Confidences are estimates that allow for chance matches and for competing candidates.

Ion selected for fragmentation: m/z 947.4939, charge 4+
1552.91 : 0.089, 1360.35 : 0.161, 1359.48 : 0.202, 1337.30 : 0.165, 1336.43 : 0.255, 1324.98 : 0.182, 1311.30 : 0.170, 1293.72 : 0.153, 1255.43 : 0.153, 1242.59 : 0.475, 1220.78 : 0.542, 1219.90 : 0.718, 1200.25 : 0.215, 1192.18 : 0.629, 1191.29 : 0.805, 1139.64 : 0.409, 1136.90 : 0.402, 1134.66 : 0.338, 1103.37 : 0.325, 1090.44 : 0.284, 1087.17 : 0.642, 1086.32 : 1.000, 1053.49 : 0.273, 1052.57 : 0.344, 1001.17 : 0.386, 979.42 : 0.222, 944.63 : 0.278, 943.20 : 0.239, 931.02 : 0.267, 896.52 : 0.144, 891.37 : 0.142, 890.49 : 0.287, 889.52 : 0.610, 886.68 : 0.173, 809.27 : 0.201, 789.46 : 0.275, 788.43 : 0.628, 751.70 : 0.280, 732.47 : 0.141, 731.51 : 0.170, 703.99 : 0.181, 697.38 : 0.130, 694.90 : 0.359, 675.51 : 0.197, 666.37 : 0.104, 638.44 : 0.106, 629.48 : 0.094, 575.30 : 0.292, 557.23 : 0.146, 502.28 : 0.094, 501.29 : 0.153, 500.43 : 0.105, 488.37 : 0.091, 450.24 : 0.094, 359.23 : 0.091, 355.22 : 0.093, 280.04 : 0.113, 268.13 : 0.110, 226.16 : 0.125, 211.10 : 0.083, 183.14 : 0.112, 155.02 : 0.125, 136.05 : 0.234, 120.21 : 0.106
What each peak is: 359.23 -> y3 +LAR, 488.37 -> y4 +E, 575.30 -> y5 +S, 731.51 -> y7 +GV, 788.43 -> y8 +G, 889.52 -> y9 +T, 1052.57 -> y10 +Y, 1139.64 -> y11 +S, 675.51 -> y13 2+ +PL, 703.99 -> y14 2+ +G, 1200.25 -> y22 2+, 501.29 -> b4, 896.52 -> b8, 638.44 -> b11 2+ +YSE, 694.90 -> b12 2+ +L, 1086.32 -> b18 2+, 1191.29 -> b20 2+ +PI, 1219.90 -> b21 2+ +G, 1324.98 -> b23 2+ +PL, 557.23 -> y5-H2O, 1359.48 -> b24-H2O 2+, 1134.66 -> b19 2+ or y31 3+, 943.20 -> parent-H2O 4+, 120.21 -> immonium F, 136.05 -> immonium Y, 789.46 -> y8 isotope, 890.49 -> y9 isotope, 1053.49 -> y10 isotope
Putative IDs: {"TFHDPNAIYSELILWRVDPIGPLSYTGGVSELAR": "secure"}
PTMs: none | Elemental formula: C174H264N44O51 | Precursor error: +1.3 ppm | Explained intensity: 53% | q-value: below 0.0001 | From protein: DmX-like protein 2 (Dmxl2, Q8BPN8) | Location: 713-746 | Protein's organism: Mus musculus

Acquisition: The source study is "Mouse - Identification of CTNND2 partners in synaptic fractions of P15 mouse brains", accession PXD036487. Sample: Mus musculus. Experimental condition: strain: Swiss; material: brain synaptic membrane fraction; time: postnatal day 15. Digestion of the proteins employed trypsin. Instrument: Orbitrap Fusion; fragmentation: HCD. Fragment masses are of low resolution, good to about 0.5 m/z.